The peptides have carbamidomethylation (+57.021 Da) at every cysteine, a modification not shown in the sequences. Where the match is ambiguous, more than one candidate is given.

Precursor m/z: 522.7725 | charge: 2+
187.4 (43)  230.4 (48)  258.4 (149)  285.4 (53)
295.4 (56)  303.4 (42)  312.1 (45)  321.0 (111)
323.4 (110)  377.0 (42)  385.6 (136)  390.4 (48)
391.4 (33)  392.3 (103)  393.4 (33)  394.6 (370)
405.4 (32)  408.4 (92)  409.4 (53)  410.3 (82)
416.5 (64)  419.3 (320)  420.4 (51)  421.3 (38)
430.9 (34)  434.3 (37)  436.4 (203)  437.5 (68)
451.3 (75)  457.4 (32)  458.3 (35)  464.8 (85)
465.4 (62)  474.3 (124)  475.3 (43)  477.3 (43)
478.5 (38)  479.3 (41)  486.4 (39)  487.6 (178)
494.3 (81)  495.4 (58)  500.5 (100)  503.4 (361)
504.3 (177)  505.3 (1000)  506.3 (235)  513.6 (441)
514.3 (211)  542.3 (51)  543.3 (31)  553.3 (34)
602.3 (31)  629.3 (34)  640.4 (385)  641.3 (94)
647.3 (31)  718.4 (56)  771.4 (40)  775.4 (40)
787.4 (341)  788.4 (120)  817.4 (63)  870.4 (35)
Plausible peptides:
- AWFHSLQR (prob. 0.99)
Modifications: none; Elemental formula: C49H69N15O11; Precursor error: +0.3 ppm; Matched intensity: 38%
Fragment matches: 513.6 -> p-H2O++, 640.4 -> y5, 394.6 -> y6++, 503.4 -> y4, 787.4 -> y6, 487.6 -> y7++, 258.4 -> b2, 788.4 -> y6 isotope, 321.0 -> y5++, 641.3 -> y5 isotope, 416.5 -> y3, 542.3 -> b4, 303.4 -> y2, 870.4 -> b7, 629.3 -> b5, 405.4 -> b3

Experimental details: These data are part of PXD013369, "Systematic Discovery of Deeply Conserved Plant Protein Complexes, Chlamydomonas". In terms of species, the sample is from Chlamydomonas reinhardtii. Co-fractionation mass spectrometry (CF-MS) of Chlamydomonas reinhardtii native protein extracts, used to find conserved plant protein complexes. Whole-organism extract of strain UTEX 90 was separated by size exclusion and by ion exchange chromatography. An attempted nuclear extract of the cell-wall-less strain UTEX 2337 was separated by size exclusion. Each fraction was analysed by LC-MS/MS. The sample: run type: fraction series; material: whole cells; fraction: 50. The protease here was trypsin. The peptide ions were fragmented by CID. Expect fragment mass errors of up to 0.5 m/z.